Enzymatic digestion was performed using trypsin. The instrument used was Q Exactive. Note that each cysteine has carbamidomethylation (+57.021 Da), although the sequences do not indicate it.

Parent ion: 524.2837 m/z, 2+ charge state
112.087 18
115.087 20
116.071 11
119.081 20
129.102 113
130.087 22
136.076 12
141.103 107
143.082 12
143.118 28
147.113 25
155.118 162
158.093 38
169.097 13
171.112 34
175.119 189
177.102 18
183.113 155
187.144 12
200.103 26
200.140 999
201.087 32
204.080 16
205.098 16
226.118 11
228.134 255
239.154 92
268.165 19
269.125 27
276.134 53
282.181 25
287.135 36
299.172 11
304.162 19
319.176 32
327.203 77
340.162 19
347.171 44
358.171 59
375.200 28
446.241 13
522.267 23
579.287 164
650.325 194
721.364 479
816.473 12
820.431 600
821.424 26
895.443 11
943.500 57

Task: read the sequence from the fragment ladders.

The precursor has m/z 524.2837 and charge 2+, which gives a neutral mass of 1046.553 Da.

y ladder, starting at 19.018 for water plus a proton, read from the C-terminus:
y1 175.119: +156.101 = R
y2 304.162: +129.043 = E
y3 375.200: +71.038 = A
y4 522.267: +147.067 = F
y5 579.287: +57.020 = G
y6 650.325: +71.038 = A
y7 721.364: +71.039 = A
y8 820.431: +99.067 = V
Gap between the last y ion and the whole peptide (MH+): 227.13 = a gap consistent with A + R, or L/I + N, or Q + V

b ladder, read from the N-terminal end, beginning with a proton (1.007):
b2 228.134: +227.127 = a gap consistent with A + R, or L/I + N, or Q + V
b3 327.203: +99.069 = V

These singly charged ions give only part of the sequence: <gap 227.127>VAAGFAER.

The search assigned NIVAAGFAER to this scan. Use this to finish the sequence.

Gap 227.127 -> NI (227.127)
Calculated mass 1046.551 Da; observed 1046.553 Da.

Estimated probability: 0.99
Assignments:
- 112.087: Imm-R-NH3
- 115.087: internal AA-CO
- 143.082: internal AA
- 143.118: internal VA-CO
- 158.093: y1-NH3
- 171.112: internal VA
- 175.119: y1
- 177.102: internal GF-CO
- 200.103: internal AAG
- 200.140: a2
- 201.087: internal AE
- 205.098: internal GF
- 228.134: b2
- 276.134: internal AGF
- 287.135: y2-NH3
- 299.172: internal VAAG
- 304.162: y2
- 327.203: b3
- 347.171: internal AAGF
- 358.171: y3-NH3
- 375.200: y3
- 522.267: y4
- 579.287: y5
- 650.325: y6
- 721.364: y7
- 820.431: y8